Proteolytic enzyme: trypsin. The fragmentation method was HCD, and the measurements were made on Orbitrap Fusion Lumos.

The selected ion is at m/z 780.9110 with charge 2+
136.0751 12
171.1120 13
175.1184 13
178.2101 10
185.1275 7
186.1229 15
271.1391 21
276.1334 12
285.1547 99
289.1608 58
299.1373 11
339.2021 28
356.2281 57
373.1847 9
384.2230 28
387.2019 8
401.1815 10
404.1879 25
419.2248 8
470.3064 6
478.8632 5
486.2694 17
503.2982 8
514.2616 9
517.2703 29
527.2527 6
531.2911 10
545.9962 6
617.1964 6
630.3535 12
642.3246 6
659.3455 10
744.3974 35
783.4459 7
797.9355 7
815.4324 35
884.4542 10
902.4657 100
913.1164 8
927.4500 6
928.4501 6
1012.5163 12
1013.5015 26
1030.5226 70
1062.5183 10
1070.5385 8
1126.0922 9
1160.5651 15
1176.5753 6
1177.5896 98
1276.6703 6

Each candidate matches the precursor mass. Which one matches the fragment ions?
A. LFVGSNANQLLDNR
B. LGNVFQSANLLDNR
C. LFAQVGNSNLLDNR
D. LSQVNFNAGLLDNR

LGNVFQSANLLDNR, listed as B. A count of matched b and y ions gives 5 for A, 16 for B, 6 for C and 5 for D.

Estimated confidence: 99%
Assignments: 171.11: b2, 175.12: y1, 271.14: int GNV, 276.13: int FQ, 285.15: b3, 289.16: y2, 356.23: a4, 384.22: b4, 404.19: y3, 503.30: a5, 514.26: b5-NH3, 517.27: y4, 531.29: b5, 630.35: y5, 642.32: b6-NH3, 659.35: b6, 744.40: y6, 815.43: y7, 884.45: y8-H2O, 902.47: y8, 1012.52: y9-H2O, 1013.50: y9-NH3, 1030.52: y9, 1160.57: y10-NH3, 1177.59: y10, 1276.67: y11